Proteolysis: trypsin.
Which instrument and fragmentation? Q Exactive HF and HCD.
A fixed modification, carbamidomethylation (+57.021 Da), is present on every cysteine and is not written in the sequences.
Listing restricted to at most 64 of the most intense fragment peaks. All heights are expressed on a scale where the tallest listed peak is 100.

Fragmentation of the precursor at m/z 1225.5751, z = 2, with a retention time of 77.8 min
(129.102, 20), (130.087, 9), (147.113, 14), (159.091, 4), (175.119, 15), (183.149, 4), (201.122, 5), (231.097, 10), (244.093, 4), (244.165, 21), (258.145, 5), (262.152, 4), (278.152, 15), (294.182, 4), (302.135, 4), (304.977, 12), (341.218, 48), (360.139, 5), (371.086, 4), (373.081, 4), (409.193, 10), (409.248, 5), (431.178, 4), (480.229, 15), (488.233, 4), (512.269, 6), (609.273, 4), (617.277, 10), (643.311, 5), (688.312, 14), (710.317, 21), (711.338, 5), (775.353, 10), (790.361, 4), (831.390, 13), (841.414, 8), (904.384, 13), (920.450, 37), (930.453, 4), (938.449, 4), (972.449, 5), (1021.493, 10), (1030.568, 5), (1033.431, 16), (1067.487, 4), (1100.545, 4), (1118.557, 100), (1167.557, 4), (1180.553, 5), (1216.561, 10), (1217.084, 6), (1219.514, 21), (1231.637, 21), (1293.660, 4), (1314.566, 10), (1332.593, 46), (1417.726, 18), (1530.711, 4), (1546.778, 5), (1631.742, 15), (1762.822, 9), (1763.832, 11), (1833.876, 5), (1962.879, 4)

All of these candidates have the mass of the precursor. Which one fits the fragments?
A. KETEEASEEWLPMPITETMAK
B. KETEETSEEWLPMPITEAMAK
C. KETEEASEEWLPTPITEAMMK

C = KETEEASEEWLPTPITEAMMK.

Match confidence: near certain
Assignments:
129.102  y1-H2O
130.087  y1-NH3
147.113  y1
159.091  imm. W
231.097  internal ET
258.145  b2
278.152  y2
302.135  internal TEA
360.139  internal ETE
409.193  y3
431.178  internal TEEA
480.229  y4
488.233  b4
512.269  internal PITEA
609.273  y5
617.277  b5
643.311  internal PITEAM
688.312  b6
710.317  y6
775.353  b7
904.384  b8
920.450  y8
1021.493  y9
1033.431  b9
1100.545  y10-H2O
1118.557  y10
1216.561  precursor-H2O++
1217.084  precursor-NH3++
1219.514  b10
1231.637  y11
1314.566  b11-H2O
1332.593  b11
1417.726  y12
1530.711  b13
1546.778  y13
1762.822  y15
1763.832  y15 isotope
1833.876  y16